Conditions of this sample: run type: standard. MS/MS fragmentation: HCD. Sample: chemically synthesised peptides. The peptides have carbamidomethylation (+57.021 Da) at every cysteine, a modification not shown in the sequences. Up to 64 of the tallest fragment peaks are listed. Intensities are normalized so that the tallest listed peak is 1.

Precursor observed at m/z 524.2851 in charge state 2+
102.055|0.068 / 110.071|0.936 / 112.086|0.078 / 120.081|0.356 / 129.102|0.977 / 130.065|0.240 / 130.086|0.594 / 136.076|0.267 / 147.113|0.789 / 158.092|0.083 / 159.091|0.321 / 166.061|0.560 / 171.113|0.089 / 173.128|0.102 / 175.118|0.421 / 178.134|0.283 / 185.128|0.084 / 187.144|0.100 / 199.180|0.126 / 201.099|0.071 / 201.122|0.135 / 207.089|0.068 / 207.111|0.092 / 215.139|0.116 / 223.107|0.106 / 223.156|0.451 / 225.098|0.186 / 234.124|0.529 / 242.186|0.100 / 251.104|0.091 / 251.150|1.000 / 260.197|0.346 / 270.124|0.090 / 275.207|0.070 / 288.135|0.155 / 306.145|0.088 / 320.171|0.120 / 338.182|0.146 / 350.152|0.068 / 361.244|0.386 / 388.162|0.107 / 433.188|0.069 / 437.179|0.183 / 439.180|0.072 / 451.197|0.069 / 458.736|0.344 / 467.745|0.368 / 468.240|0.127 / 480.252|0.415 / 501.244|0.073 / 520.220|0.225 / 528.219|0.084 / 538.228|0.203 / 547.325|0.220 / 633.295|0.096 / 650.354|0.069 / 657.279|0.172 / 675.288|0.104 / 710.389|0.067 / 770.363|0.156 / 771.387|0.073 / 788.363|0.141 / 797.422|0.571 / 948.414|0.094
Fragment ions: 147.113: y1, 260.197: y2, 361.244: y3, 547.325: y4, 710.389: y5, 797.422: y6, 467.745: y7^2+, 251.150: b2, 338.182: b3, 501.244: b4, 788.363: b6, 129.102: y1-H2O, 130.086: y1-NH3, 242.186: y2-H2O, 458.736: y7-H2O^2+, 320.171: b3-H2O, 770.363: b6-H2O, 223.156: a2, 187.144: internal TL-CO, 207.089: internal HS-H2O, 215.139: internal TL, 223.107: internal SY-CO, 225.098: internal HS, 251.104: internal SY, 270.124: internal WT-H2O, 288.135: internal WT, 350.152: internal YW, 388.162: internal HSY, 433.188: internal YWT-H2O, 437.179: internal SYW, 451.197: internal YWT, 538.228: internal SYWT, 110.071: imm H, 136.076: imm Y, 159.091: imm W
Best candidate: LHSYWTLK
Confidence: 99%
Modifications: none | Molecular formula: C51H74N12O12 | Calculated mass: 1046.5549 Da | Mass error: +0.7 ppm | Bonds covered: 7 of 7 | Neutral mass: 1046.556 Da | Residues the ladder does not order: none